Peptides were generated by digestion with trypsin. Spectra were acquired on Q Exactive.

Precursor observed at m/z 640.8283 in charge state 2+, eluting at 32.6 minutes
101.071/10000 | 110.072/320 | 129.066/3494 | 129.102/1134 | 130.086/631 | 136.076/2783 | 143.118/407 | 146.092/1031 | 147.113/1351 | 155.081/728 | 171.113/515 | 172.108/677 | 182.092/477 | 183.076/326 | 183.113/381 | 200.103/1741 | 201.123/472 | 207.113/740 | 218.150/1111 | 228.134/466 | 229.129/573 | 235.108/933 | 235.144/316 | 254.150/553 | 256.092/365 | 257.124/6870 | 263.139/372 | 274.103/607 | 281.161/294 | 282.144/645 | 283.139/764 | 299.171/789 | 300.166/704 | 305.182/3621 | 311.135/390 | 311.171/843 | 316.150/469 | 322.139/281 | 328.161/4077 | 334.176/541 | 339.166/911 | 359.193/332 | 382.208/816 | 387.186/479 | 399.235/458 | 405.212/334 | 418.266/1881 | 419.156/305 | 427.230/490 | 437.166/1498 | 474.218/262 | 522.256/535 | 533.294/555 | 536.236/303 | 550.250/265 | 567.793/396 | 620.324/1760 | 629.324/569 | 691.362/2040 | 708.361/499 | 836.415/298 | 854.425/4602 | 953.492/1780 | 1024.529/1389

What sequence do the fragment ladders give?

Charge 2+ and m/z 640.8283 put the neutral mass of the precursor at 1279.642 Da.

Start at 19.018 (water plus a proton) and follow the y series from the C-terminus:
y1 147.113: +128.095 = K
y2 218.150: +71.037 = A
y3 305.182: +87.032 = S
y4 418.266: +113.084 = L/I
y5 533.294: +115.028 = D
y6 620.324: +87.030 = S
y7 691.362: +71.038 = A
y8 854.425: +163.063 = Y
y9 953.492: +99.067 = V
y10 1024.529: +71.037 = A
The whole peptide (MH+) lies 256.12 above the last y ion, matching possibly Q + Q

b-ion ladder, read starting at the N-terminus, from a single proton (1.007):
b? 129.066: +128.059 = tentatively Q, or A + G, order unknown
b? 257.124: +128.058 = Q
b? 328.161: +71.037 = A
b? 427.230: +99.069 = V

Reading, N- to C-terminus: [128.059 Da]QAVYASDLSAK (unresolved stretches are given as masses). L = Leu or Ile.

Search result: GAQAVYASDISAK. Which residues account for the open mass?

Gap 128.059 -> GA (128.059)
The peptide's calculated mass is 1279.641 Da.

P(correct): 99%
Peak identities: 147.113 (y1+), 218.150 (y2+), 305.182 (y3+), 418.266 (y4+), 533.294 (y5+), 620.324 (y6+), 691.362 (y7+), 854.425 (y8+), 953.492 (y9+), 1024.529 (y10+), 129.066 (b2+), 257.124 (b3+), 328.161 (b4+), 427.230 (b5+), 129.102 (y1-H2O+), 130.086 (y1-NH3+), 201.123 (y2-NH3+), 836.415 (y8-H2O+), 567.793 (y11-H2O++), 311.135 (b4-NH3+), 101.071 (a2+), 229.129 (a3+), 300.166 (a4+), 399.235 (a5+), 143.118 (internal-AV-CO), 171.113 (internal-AV), 172.108 (internal-AQ-CO), 200.103 (internal-AQ), 207.113 (internal-YA-CO), 235.108 (internal-YA), 235.144 (internal-VY-CO), 256.092 (internal-ASD-H2O), 263.139 (internal-VY), 274.103 (internal-ASD), 299.171 (internal-QAV), 316.150 (internal-SDI), 322.139 (internal-YAS), 334.176 (internal-AVY), 387.186 (internal-ASDI), 405.212 (internal-AVYA), 437.166 (internal-YASD), 136.076 (Imm-Y)